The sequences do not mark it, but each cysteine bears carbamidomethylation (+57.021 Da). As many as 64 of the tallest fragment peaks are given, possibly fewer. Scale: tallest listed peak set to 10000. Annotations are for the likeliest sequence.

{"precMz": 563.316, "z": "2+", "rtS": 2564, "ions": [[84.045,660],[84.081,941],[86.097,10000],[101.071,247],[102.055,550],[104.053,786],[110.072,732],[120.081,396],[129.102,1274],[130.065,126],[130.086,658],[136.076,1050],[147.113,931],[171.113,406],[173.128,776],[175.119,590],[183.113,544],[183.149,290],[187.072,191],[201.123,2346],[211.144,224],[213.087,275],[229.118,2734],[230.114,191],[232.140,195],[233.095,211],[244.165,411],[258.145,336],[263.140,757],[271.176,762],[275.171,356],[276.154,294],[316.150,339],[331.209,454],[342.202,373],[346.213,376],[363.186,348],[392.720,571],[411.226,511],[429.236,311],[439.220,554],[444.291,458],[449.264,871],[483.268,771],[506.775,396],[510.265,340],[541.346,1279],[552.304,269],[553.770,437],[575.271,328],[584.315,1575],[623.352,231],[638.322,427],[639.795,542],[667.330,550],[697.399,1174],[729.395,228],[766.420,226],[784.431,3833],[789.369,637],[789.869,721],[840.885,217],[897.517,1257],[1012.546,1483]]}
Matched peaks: 147.113 y1 +K, 275.171 y3 +GA, 346.213 y4 +A, 483.268 y5 +H, 584.315 y6 +T, 697.399 y7 +L, 784.431 y8 +S, 392.720 y8++, 897.517 y9 +I, 449.264 y9++, 1012.546 y10 +D, 506.775 y10++, 229.118 b2 +ID, 342.202 b3 +I, 429.236 b4 +S, 129.102 y1-H2O, 130.086 y1-NH3, 258.145 y3-NH3, 766.420 y8-H2O, 411.226 b4-H2O, 201.123 a2, 316.150 int(DIS), 84.081 imm. K-NH3, 86.097 imm. L/I, 110.072 imm. H
Hits:
#1 IDISLTHAGAK | 99%
Modified residues: none
Theoretical neutral mass: 1124.6190 Da
Explained intensity: 66%
Residues whose order the peaks leave open: G9-A10

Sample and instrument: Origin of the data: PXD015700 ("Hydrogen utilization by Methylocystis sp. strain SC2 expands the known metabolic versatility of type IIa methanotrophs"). Biological source: Methylocystis hydrogenophila. Experimental condition: strain: SC2; material: cells. Protease for the digest: trypsin. Data were collected on Q Exactive.